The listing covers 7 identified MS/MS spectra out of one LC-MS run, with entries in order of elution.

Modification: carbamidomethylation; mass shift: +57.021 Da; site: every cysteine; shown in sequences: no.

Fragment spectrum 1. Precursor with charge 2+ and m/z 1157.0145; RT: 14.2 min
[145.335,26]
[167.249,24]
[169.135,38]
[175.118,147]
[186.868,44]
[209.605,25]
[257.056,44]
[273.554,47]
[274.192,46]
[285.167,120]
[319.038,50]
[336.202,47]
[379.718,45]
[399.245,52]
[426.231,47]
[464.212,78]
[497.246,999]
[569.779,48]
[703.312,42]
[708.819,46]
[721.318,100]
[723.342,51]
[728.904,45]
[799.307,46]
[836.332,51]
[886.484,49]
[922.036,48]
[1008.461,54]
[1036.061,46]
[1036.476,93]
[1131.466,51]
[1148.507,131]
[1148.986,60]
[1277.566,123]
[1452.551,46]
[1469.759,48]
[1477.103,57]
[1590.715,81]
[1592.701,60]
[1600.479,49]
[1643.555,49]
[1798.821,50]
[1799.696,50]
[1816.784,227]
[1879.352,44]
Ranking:
1. AGRPDPEPSEPSKEDQESSDR | 90%
Mods: none; Molecular formula: C92H145N29O41; Calculated mass: 2312.0153 Da; Matched intensity: 62%; Order taken from the database: A1-R3, P4-D5, P6-E7, P8-E10, P11-E14, Q16-E17, S18-D20
Marked peaks:
[145.335,26] none
[167.249,24] none
[169.135,38] none
[175.118,147] y1
[186.868,44] none
[209.605,25] none
[257.056,44] none
[273.554,47] none
[274.192,46] none
[285.167,120] b3
[319.038,50] none
[336.202,47] none
[379.718,45] none
[399.245,52] none
[426.231,47] none
[464.212,78] y4
[497.246,999] b5
[569.779,48] none
[703.312,42] y6-H2O
[708.819,46] none
[721.318,100] y6
[723.342,51] b7
[728.904,45] none
[799.307,46] none
[836.332,51] y7
[886.484,49] none
[922.036,48] none
[1008.461,54] none
[1036.061,46] none
[1036.476,93] b10
[1131.466,51] none
[1148.507,131] p-NH3²⁺
[1148.986,60] none
[1277.566,123] y11
[1452.551,46] none
[1469.759,48] none
[1477.103,57] none
[1590.715,81] y14
[1592.701,60] b15
[1600.479,49] none
[1643.555,49] none
[1798.821,50] none
[1799.696,50] none
[1816.784,227] y16
[1879.352,44] none

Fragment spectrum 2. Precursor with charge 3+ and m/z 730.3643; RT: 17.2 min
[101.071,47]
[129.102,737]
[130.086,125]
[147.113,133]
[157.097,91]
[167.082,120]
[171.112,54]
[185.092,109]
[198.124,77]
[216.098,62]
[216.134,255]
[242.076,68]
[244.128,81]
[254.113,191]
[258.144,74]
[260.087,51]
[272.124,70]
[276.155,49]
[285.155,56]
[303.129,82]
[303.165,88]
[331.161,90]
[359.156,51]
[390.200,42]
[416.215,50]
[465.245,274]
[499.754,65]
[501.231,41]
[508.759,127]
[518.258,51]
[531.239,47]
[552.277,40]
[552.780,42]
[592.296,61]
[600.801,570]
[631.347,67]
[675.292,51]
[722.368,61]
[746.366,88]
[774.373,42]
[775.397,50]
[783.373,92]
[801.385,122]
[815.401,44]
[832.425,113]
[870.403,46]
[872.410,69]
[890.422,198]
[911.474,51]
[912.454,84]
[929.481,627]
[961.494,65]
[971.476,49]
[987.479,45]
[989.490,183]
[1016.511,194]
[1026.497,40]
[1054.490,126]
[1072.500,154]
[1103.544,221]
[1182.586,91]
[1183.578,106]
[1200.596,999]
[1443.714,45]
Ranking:
1. SKSSQLDSGVPSSPGGRQSAEK | 99%
Mods: none; Molecular formula: C88H149N29O36; Calculated mass: 2188.0720 Da; Matched intensity: 88%; Order taken from the database: S1-K2, S8-G9, G16-A20
Marked peaks:
[101.071,47] Imm-Q
[129.102,737] y1-H2O
[130.086,125] y1-NH3
[147.113,133] y1
[157.097,91] internal GV
[167.082,120] internal PS-H2O
[171.112,54] none
[185.092,109] internal PS
[198.124,77] b2-H2O
[216.098,62] internal SQ
[216.134,255] b2
[242.076,68] internal DSG-H2O
[244.128,81] internal SGV
[254.113,191] internal PSS-H2O
[258.144,74] y2-H2O
[260.087,51] internal DSG
[272.124,70] internal PSS
[276.155,49] y2
[285.155,56] b3-H2O
[303.129,82] internal SSQ
[303.165,88] b3
[331.161,90] none
[359.156,51] internal DSGV
[390.200,42] b4
[416.215,50] y4-H2O
[465.245,274] y9²⁺
[499.754,65] y10-H2O²⁺
[501.231,41] b5-NH3
[508.759,127] y10²⁺
[518.258,51] b5
[531.239,47] none
[552.277,40] y11²⁺
[552.780,42] y11²⁺ isotope
[592.296,61] none
[600.801,570] y12²⁺
[631.347,67] b6
[675.292,51] none
[722.368,61] y15²⁺
[746.366,88] b7
[774.373,42] none
[775.397,50] y7
[783.373,92] none
[801.385,122] none
[815.401,44] none
[832.425,113] y8
[870.403,46] none
[872.410,69] b9-H2O
[890.422,198] b9
[911.474,51] y9-H2O
[912.454,84] y9-NH3
[929.481,627] y9
[961.494,65] a10
[971.476,49] b10-H2O
[987.479,45] y20²⁺
[989.490,183] b10
[1016.511,194] y10
[1026.497,40] none
[1054.490,126] none
[1072.500,154] none
[1103.544,221] y11
[1182.586,91] y12-H2O
[1183.578,106] y12-NH3
[1200.596,999] y12
[1443.714,45] y15

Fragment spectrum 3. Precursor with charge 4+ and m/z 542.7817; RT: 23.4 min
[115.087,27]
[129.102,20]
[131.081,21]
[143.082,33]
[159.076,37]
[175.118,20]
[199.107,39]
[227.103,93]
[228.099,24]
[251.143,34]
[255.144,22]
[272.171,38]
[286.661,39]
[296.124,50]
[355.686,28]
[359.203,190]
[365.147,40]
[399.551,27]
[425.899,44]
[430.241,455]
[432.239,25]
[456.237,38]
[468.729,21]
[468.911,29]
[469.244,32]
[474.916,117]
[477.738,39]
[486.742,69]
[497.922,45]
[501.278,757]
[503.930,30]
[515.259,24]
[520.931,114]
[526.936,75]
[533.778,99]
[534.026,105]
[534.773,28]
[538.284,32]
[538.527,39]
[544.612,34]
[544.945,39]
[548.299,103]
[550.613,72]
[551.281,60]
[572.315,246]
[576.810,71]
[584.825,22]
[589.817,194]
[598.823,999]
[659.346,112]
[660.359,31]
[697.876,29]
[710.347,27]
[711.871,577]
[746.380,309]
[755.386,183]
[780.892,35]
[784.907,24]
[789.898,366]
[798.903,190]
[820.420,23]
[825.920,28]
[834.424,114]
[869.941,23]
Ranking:
1. RELSRPGDLATPESSAAASPR | 99%
Mods: none; Molecular formula: C89H150N30O33; Calculated mass: 2167.0982 Da; Matched intensity: 82%; Order taken from the database: R1-D8, L9-A10, P12-E13
Marked peaks:
[115.087,27] internal AA-CO
[129.102,20] none
[131.081,21] internal SA-CO
[143.082,33] internal AA
[159.076,37] internal SA
[175.118,20] y1
[199.107,39] internal TP
[227.103,93] internal PE
[228.099,24] none
[251.143,34] y5²⁺
[255.144,22] y2-NH3
[272.171,38] y2
[286.661,39] y6²⁺
[296.124,50] none
[355.686,28] none
[359.203,190] y3
[365.147,40] none
[399.551,27] b11³⁺
[425.899,44] none
[430.241,455] y4
[432.239,25] none
[456.237,38] b8²⁺
[468.729,21] none
[468.911,29] none
[469.244,32] b4-NH3
[474.916,117] b13³⁺
[477.738,39] y10-H2O²⁺
[486.742,69] y10²⁺
[497.922,45] none
[501.278,757] y5
[503.930,30] b14³⁺
[515.259,24] none
[520.931,114] none
[526.936,75] none
[533.778,99] none
[534.026,105] none
[534.773,28] none
[538.284,32] p-H2O⁴⁺
[538.527,39] p-NH3⁴⁺
[544.612,34] none
[544.945,39] none
[548.299,103] b10²⁺
[550.613,72] none
[551.281,60] none
[572.315,246] y6
[576.810,71] none
[584.825,22] none
[589.817,194] b11-H2O²⁺
[598.823,999] b11²⁺
[659.346,112] y7
[660.359,31] none
[697.876,29] none
[710.347,27] none
[711.871,577] b13²⁺
[746.380,309] y8
[755.386,183] b14²⁺
[780.892,35] none
[784.907,24] none
[789.898,366] b15-H2O²⁺
[798.903,190] b15²⁺
[820.420,23] none
[825.920,28] none
[834.424,114] b16²⁺
[869.941,23] b17²⁺

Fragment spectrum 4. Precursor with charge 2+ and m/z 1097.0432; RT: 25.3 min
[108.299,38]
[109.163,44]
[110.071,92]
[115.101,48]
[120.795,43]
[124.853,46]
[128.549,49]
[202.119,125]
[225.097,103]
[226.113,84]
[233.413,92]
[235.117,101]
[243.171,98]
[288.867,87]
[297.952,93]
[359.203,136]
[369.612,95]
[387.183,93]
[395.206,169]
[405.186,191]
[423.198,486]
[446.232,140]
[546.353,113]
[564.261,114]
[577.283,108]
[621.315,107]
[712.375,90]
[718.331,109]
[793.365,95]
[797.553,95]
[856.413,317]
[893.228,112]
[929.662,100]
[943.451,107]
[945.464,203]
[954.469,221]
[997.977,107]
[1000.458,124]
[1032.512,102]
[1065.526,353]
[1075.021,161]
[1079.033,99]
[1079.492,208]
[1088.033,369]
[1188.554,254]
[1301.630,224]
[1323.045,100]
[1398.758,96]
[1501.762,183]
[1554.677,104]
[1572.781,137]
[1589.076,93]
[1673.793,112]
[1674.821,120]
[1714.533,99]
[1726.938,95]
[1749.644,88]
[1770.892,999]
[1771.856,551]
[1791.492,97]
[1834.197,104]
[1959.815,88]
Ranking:
1. TPSHPTATVLSTGSPPSESPSR | 99%
Mods: none; Molecular formula: C92H149N27O35; Calculated mass: 2192.0709 Da; Matched intensity: 50%; Order taken from the database: T1-P2, P5-T6, T8-V9, S11-T12, P15-E18, P20-R22
Marked peaks:
[108.299,38] none
[109.163,44] none
[110.071,92] Imm-H
[115.101,48] none
[120.795,43] none
[124.853,46] none
[128.549,49] none
[202.119,125] none
[225.097,103] internal SH
[226.113,84] none
[233.413,92] none
[235.117,101] internal HP
[243.171,98] none
[288.867,87] none
[297.952,93] none
[359.203,136] y3
[369.612,95] none
[387.183,93] none
[395.206,169] a4
[405.186,191] b4-H2O
[423.198,486] b4
[446.232,140] y4
[546.353,113] none
[564.261,114] none
[577.283,108] none
[621.315,107] none
[712.375,90] none
[718.331,109] none
[793.365,95] none
[797.553,95] none
[856.413,317] y8
[893.228,112] none
[929.662,100] none
[943.451,107] y9
[945.464,203] y19-H2O²⁺
[954.469,221] y19²⁺
[997.977,107] y20²⁺
[1000.458,124] y10
[1032.512,102] none
[1065.526,353] none
[1075.021,161] none
[1079.033,99] none
[1079.492,208] none
[1088.033,369] p-H2O²⁺
[1188.554,254] y12
[1301.630,224] y13
[1323.045,100] none
[1398.758,96] none
[1501.762,183] y15
[1554.677,104] none
[1572.781,137] y16
[1589.076,93] none
[1673.793,112] none
[1674.821,120] none
[1714.533,99] none
[1726.938,95] none
[1749.644,88] none
[1770.892,999] y18
[1771.856,551] none
[1791.492,97] none
[1834.197,104] none
[1959.815,88] none

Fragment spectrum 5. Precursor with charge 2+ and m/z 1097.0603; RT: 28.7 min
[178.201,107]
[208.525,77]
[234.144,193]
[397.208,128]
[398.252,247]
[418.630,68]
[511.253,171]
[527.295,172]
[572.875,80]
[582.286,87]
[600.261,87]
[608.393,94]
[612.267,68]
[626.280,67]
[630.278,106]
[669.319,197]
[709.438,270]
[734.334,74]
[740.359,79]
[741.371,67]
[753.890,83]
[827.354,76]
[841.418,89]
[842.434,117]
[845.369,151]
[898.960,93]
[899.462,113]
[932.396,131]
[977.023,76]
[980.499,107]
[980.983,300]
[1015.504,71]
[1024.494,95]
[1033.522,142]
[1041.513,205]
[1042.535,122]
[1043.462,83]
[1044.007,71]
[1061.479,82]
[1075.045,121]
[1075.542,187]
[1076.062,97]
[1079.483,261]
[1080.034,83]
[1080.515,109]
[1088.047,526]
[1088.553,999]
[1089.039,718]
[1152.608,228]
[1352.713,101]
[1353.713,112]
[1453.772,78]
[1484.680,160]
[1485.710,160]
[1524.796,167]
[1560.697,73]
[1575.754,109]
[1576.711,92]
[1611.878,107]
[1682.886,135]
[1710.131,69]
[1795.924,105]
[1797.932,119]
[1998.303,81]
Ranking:
1. LQRPLTPGSSDSLTASANYSK | 99%
Mods: none; Molecular formula: C93H153N27O34; Calculated mass: 2192.1073 Da; Matched intensity: 51%; Order taken from the database: L1-R3, P4-L5, P7-D11, S12-L13, S20-K21
Marked peaks:
[178.201,107] none
[208.525,77] none
[234.144,193] y2
[397.208,128] y3
[398.252,247] b3
[418.630,68] none
[511.253,171] y4
[527.295,172] none
[572.875,80] none
[582.286,87] y5
[600.261,87] none
[608.393,94] b5
[612.267,68] none
[626.280,67] none
[630.278,106] none
[669.319,197] y6
[709.438,270] b6
[734.334,74] y15-NH3²⁺
[740.359,79] y7
[741.371,67] none
[753.890,83] b15-H2O²⁺
[827.354,76] none
[841.418,89] y8
[842.434,117] none
[845.369,151] none
[898.960,93] b18²⁺
[899.462,113] b18²⁺ isotope
[932.396,131] none
[977.023,76] none
[980.499,107] b19²⁺
[980.983,300] none
[1015.504,71] b20-NH3²⁺
[1024.494,95] y10-NH3
[1033.522,142] none
[1041.513,205] y10
[1042.535,122] none
[1043.462,83] none
[1044.007,71] none
[1061.479,82] none
[1075.045,121] none
[1075.542,187] none
[1076.062,97] none
[1079.483,261] none
[1080.034,83] none
[1080.515,109] none
[1088.047,526] p-H2O²⁺
[1088.553,999] p-NH3²⁺
[1089.039,718] none
[1152.608,228] b11
[1352.713,101] b13
[1353.713,112] b13 isotope
[1453.772,78] b14
[1484.680,160] y15
[1485.710,160] none
[1524.796,167] b15
[1560.697,73] none
[1575.754,109] none
[1576.711,92] none
[1611.878,107] none
[1682.886,135] b17
[1710.131,69] none
[1795.924,105] none
[1797.932,119] none
[1998.303,81] none

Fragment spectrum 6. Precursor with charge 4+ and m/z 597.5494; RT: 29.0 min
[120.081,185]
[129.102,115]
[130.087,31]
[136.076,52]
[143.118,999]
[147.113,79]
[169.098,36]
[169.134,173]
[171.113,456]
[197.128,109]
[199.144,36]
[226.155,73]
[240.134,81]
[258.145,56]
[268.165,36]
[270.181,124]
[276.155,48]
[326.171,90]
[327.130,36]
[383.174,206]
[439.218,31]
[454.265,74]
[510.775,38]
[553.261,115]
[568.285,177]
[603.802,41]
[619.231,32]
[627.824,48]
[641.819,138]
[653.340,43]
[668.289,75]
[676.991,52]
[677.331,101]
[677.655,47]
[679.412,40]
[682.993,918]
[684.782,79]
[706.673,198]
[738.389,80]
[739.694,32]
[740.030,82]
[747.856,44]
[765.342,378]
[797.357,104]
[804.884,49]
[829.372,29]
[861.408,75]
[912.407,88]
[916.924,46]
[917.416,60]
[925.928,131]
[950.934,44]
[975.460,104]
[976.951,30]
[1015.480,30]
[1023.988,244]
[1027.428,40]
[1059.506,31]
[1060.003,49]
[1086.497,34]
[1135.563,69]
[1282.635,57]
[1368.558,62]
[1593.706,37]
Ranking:
1. AVVAPVEKPKPEDDFPDNYEK | 99%
Mods: none; Molecular formula: C108H163N25O36; Calculated mass: 2386.1693 Da; Matched intensity: 85%; Order taken from the database: A1-V2, P9-K10, P11-D13
Marked peaks:
[120.081,185] Imm-F
[129.102,115] y1-H2O
[130.087,31] y1-NH3
[136.076,52] Imm-Y
[143.118,999] a2
[147.113,79] y1
[169.098,36] internal AP
[169.134,173] internal PV-CO
[171.113,456] b2
[197.128,109] internal PV
[199.144,36] internal VV
[226.155,73] internal KP
[240.134,81] none
[258.145,56] y2-H2O
[268.165,36] internal VAP
[270.181,124] b3
[276.155,48] y2
[326.171,90] internal PVE
[327.130,36] internal PDN
[383.174,206] y6²⁺
[439.218,31] y3
[454.265,74] internal PVEK
[510.775,38] none
[553.261,115] y4
[568.285,177] none
[603.802,41] none
[619.231,32] internal PDNYE
[627.824,48] none
[641.819,138] none
[653.340,43] none
[668.289,75] y5
[676.991,52] none
[677.331,101] none
[677.655,47] none
[679.412,40] internal PVEKPK
[682.993,918] y17³⁺
[684.782,79] y11²⁺
[706.673,198] y18³⁺
[738.389,80] b14²⁺
[739.694,32] y19³⁺
[740.030,82] y19³⁺ isotope
[747.856,44] none
[765.342,378] y6
[797.357,104] y13²⁺
[804.884,49] none
[829.372,29] none
[861.408,75] y14²⁺
[912.407,88] y7
[916.924,46] y15-H2O²⁺
[917.416,60] y15-NH3²⁺
[925.928,131] y15²⁺
[950.934,44] none
[975.460,104] y16²⁺
[976.951,30] none
[1015.480,30] y17-NH3²⁺
[1023.988,244] y17²⁺
[1027.428,40] y8
[1059.506,31] y18²⁺
[1060.003,49] y18²⁺ isotope
[1086.497,34] none
[1135.563,69] none
[1282.635,57] none
[1368.558,62] y11
[1593.706,37] y13

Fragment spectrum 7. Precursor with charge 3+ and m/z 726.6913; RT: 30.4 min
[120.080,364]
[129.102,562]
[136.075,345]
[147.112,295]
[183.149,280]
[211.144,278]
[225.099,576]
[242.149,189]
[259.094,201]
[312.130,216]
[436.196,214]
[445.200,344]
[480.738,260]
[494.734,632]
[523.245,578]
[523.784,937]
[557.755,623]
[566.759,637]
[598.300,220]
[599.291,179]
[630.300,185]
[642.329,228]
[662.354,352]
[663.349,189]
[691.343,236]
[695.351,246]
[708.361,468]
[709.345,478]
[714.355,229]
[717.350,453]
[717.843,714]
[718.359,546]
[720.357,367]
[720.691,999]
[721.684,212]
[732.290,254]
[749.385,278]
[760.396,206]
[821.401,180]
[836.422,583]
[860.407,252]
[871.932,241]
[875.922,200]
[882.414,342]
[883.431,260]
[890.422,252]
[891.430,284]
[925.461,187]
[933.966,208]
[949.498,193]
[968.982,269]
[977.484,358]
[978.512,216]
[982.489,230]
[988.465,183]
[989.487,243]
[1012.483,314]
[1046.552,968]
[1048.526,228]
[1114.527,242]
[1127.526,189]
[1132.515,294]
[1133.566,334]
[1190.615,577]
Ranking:
1. SHSPAHASNVGSPLSSPLSSMK | 99%
Mods: none; Molecular formula: C91H148N28O32S; Calculated mass: 2177.0535 Da; Matched intensity: 53%; Order taken from the database: S1-H2, P4-N9, P17-M21
Marked peaks:
[120.080,364] none
[129.102,562] y1-H2O
[136.075,345] none
[147.112,295] y1
[183.149,280] internal PL-CO
[211.144,278] internal PL
[225.099,576] b2
[242.149,189] none
[259.094,201] none
[312.130,216] b3
[436.196,214] b9-H2O²⁺
[445.200,344] b9²⁺
[480.738,260] none
[494.734,632] b10²⁺
[523.245,578] b11²⁺
[523.784,937] y10²⁺
[557.755,623] b12-H2O²⁺
[566.759,637] b12²⁺
[598.300,220] none
[599.291,179] none
[630.300,185] none
[642.329,228] none
[662.354,352] y6
[663.349,189] none
[691.343,236] none
[695.351,246] none
[708.361,468] none
[709.345,478] none
[714.355,229] none
[717.350,453] none
[717.843,714] none
[718.359,546] none
[720.357,367] none
[720.691,999] p-H2O³⁺
[721.684,212] none
[732.290,254] none
[749.385,278] y7
[760.396,206] none
[821.401,180] none
[836.422,583] y8
[860.407,252] none
[871.932,241] none
[875.922,200] none
[882.414,342] none
[883.431,260] none
[890.422,252] none
[891.430,284] none
[925.461,187] y19-NH3²⁺
[933.966,208] y19²⁺
[949.498,193] y9
[968.982,269] y20-NH3²⁺
[977.484,358] y20²⁺
[978.512,216] none
[982.489,230] none
[988.465,183] b10
[989.487,243] none
[1012.483,314] none
[1046.552,968] y10
[1048.526,228] none
[1114.527,242] none
[1127.526,189] none
[1132.515,294] b12
[1133.566,334] y11
[1190.615,577] y12

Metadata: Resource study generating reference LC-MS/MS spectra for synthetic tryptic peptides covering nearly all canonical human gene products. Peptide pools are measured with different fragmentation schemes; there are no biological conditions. Conditions of this sample: run type: standard. Fragmentation = HCD. Source: synthetic peptides.